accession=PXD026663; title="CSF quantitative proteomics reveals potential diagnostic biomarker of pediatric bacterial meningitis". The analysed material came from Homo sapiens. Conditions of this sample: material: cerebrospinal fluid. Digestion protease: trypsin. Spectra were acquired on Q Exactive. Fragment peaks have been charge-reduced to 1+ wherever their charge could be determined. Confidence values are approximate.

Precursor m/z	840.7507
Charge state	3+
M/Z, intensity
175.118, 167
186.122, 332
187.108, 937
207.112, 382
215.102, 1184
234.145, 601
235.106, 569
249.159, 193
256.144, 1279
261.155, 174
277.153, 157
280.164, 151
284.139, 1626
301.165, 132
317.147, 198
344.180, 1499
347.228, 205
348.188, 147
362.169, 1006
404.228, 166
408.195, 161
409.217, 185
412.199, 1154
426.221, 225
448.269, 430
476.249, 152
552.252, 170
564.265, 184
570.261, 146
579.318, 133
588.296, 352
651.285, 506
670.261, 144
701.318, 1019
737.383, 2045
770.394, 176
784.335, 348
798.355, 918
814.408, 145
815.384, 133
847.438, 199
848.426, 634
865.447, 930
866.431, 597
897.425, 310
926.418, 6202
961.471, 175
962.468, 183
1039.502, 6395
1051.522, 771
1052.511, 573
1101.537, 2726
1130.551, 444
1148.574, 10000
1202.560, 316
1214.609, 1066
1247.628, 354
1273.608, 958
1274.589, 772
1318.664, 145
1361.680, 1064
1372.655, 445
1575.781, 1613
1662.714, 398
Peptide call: [Carbamidomethyl]-KAFC[Carbamidomethyl]SFQIYAVPWQGTMTLSK
Est. probability: 60%
Other possibilities: K[Carbamidomethyl]AFC[Carbamidomethyl]SFQIYAVPWQGTMTLSK - 30%
Protein: Cystatin-C (CST3, P01034)
Species: Homo sapiens
Identified fragments, assuming the first: 1148.57 (y10), 1039.50 (b8), 926.42 (b7), 737.38 (y7), 284.14 (int(PW)), 256.14 (int(PW-CO)), 412.20 (int(PWQ)), 1273.61 (b10), 865.45 (y8), 798.36 (b6), 1051.52 (y9), 848.43 (y8-NH3), 234.15 (y2), 235.11 (int(SF)), 651.29 (b5), 1372.66 (b11), 1130.55 (y10-H2O), 448.27 (y4), 207.11 (int(SF-CO)), 1247.63 (y11), 186.12 (b1), 1202.56 (b9), 347.23 (y3), 847.44 (y8-H2O), 317.15 (b5-H2O(2+)), 249.16 (int(IY-CO)), 564.27 (b4), 962.47 (b16-H2O(2+)), 404.23 (b3), 277.15 (int(IY)), 476.25 (int(SFQI)), 348.19 (int(IYA)), 570.26 (int(PWQGT)), 1318.66 (y12), 579.32 (y5)